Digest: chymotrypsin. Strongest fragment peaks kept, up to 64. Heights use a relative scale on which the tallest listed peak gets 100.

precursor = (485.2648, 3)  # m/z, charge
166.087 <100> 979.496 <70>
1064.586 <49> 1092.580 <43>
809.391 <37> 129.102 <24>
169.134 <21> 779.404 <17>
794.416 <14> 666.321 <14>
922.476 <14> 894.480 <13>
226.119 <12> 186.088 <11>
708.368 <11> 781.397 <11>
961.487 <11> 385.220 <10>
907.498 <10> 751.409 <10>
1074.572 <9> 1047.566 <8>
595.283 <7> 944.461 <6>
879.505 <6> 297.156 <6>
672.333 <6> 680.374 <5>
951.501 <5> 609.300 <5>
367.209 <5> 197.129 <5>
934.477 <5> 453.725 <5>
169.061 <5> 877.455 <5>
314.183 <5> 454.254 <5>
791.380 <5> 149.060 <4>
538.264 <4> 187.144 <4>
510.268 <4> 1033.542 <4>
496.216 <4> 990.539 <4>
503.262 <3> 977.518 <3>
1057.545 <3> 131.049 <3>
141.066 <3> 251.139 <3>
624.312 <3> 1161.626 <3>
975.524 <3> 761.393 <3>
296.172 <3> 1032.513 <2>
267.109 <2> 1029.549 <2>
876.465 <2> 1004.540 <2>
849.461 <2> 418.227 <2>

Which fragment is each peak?
y1 166.087; b2 186.088; b3 314.183; b4 385.220; b7 672.333; b8 809.391; b9 922.476; b10 979.496; b11 1092.580; b2-NH3 169.061; b3-H2O 296.172; b3-NH3 297.156; b4-H2O 367.209; b8-H2O 791.380; b10-H2O 961.487; b11-H2O 1074.572; a8 781.397; a9 894.480; a10 951.501; a11 1064.586; PV-CO internal 169.134; PV internal 197.129; EH internal 267.109

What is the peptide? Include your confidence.
ANKAGTEHLGLPVF
Certainty: confident, 99%

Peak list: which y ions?
y1.

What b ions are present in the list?
b2, b3, b4, b7, b8, b9, b10 and b11.

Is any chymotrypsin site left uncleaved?
Missed cleavages: 1; C-terminal to L9.

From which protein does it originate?
Succinate--CoA ligase [ADP/GDP-forming] subunit alpha, mitochondrial (sucl-1, P53596), residues 66 to 79.